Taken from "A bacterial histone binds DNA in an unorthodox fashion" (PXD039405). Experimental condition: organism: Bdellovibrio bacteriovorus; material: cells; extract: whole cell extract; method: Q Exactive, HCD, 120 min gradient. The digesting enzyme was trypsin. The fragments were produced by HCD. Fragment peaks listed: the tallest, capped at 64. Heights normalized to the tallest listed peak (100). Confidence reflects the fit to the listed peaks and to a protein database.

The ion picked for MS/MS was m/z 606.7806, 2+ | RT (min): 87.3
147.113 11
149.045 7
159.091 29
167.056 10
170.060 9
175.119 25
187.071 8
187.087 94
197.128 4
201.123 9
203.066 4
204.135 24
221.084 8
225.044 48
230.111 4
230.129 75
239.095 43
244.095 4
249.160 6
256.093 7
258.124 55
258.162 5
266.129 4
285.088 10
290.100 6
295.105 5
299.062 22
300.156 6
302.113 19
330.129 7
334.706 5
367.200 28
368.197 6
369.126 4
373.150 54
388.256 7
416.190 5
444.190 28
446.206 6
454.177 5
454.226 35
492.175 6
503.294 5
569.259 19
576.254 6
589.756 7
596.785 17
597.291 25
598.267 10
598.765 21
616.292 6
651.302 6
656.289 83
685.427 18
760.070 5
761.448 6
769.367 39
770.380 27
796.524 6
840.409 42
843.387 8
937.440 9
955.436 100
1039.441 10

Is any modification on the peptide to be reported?
Modifications to report: none.

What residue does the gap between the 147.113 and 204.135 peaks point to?
The residue mass of glycine (G) is 57.021, which matches the gap of 57.022.

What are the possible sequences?
AWDAISDSYGK
Estimated probability: 99%

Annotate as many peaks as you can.
y_1 (147.113); imm(W) (159.091); internal DA (187.071); internal IS (201.123); internal SD (203.066); y_2 (204.135); a_2 (230.129); b_2 (258.124); internal SDS (290.100); internal DAI (300.156); internal WD (302.113); y_3 (367.200); b_3 (373.150); a_4 (416.190); b_4 (444.190); y_4 (454.226); y_5 (569.259); precursor-NH3 2+ (598.267); y_6 (656.289); y_7 (769.367); y_8 (840.409); y_9 (955.436)

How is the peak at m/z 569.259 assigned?
The ion at m/z 569.259 is y_5, corresponding to the last 5 residues (DSYGK), charge 1+.